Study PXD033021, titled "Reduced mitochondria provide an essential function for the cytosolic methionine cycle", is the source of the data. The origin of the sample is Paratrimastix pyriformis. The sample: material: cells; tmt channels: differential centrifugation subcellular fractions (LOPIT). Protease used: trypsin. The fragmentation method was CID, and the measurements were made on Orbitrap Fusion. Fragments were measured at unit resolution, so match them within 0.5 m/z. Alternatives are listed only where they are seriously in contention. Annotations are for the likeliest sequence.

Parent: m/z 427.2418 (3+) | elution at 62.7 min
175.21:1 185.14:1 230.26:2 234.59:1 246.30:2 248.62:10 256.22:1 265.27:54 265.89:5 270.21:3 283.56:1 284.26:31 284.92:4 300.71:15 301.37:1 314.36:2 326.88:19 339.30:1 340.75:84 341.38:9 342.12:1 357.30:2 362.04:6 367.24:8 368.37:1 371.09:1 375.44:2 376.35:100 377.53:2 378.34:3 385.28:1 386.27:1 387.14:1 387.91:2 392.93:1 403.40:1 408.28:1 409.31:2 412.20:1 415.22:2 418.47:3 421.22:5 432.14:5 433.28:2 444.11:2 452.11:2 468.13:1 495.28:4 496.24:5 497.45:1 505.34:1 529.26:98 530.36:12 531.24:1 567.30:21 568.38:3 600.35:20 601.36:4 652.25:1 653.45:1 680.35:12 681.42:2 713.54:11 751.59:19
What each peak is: 432.14 y3+, 529.26 y4+, 265.27 y4++, 600.35 y5+, 300.71 y5++, 713.54 y6+, 367.24 b1+, 496.24 b2+, 248.62 b2++, 567.30 b3+, 284.26 b3++, 680.35 b4+, 340.75 b4++, 376.35 b5++, 421.22 prec-H2O+++, 368.37 b1+ iso1, 433.28 y3+ iso1, 530.36 y4+ iso1, 568.38 b3+ iso1, 601.36 y5+ iso1, 681.42 b4+ iso1
Candidates, best first:
1) [TMT6plex]-HEALAPWAR (almost certain)
Modifications: a TMT 6/10/11-plex tag on the N-terminus
Monoisotopic mass: 1278.7036 Da
Organism: Paratrimastix pyriformis
Stretches of unproven order: W7-R9